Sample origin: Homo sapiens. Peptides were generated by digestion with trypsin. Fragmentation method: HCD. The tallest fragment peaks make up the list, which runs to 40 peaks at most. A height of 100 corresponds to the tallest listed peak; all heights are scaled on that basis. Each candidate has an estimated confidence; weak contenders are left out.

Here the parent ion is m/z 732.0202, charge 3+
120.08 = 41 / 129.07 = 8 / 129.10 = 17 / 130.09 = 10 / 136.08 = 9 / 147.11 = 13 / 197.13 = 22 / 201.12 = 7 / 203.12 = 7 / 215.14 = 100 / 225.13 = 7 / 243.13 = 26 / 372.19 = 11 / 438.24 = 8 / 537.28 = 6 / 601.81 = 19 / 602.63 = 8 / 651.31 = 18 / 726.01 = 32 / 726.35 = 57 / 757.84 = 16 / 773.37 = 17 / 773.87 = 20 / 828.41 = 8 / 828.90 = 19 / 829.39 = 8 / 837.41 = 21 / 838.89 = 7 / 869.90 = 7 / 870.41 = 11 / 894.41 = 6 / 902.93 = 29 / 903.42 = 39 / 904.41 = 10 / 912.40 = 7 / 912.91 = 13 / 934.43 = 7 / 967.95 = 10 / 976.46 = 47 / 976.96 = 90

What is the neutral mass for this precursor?
(m/z − 1.00728) × 3 = 2193.039 Da.

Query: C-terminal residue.
K, that is, lysine.

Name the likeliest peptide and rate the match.
EIFMQVEDERRHADQYK (near certain)

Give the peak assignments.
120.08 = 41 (imm. F) / 129.07 = 8 (?) / 129.10 = 17 (y1-H2O) / 130.09 = 10 (y1-NH3) / 136.08 = 9 (imm. Y) / 147.11 = 13 (y1) / 197.13 = 22 (?) / 201.12 = 7 (?) / 203.12 = 7 (?) / 215.14 = 100 (a2) / 225.13 = 7 (b2-H2O) / 243.13 = 26 (b2) / 372.19 = 11 (b3-H2O) / 438.24 = 8 (y3) / 537.28 = 6 (y8^2+) / 601.81 = 19 (y9^2+) / 602.63 = 8 (?) / 651.31 = 18 (y15^3+) / 726.01 = 32 (parent-H2O^3+) / 726.35 = 57 (parent-NH3^3+) / 757.84 = 16 (?) / 773.37 = 17 (y12^2+) / 773.87 = 20 (y12^2+ isotope) / 828.41 = 8 (y13-H2O^2+) / 828.90 = 19 (y13-NH3^2+) / 829.39 = 8 (?) / 837.41 = 21 (y13^2+) / 838.89 = 7 (?) / 869.90 = 7 (b14-H2O^2+) / 870.41 = 11 (b14-NH3^2+) / 894.41 = 6 (y14-NH3^2+) / 902.93 = 29 (y14^2+) / 903.42 = 39 (y14^2+ isotope) / 904.41 = 10 (?) / 912.40 = 7 (?) / 912.91 = 13 (?) / 934.43 = 7 (b15-NH3^2+) / 967.95 = 10 (y15-NH3^2+) / 976.46 = 47 (y15^2+) / 976.96 = 90 (y15^2+ isotope)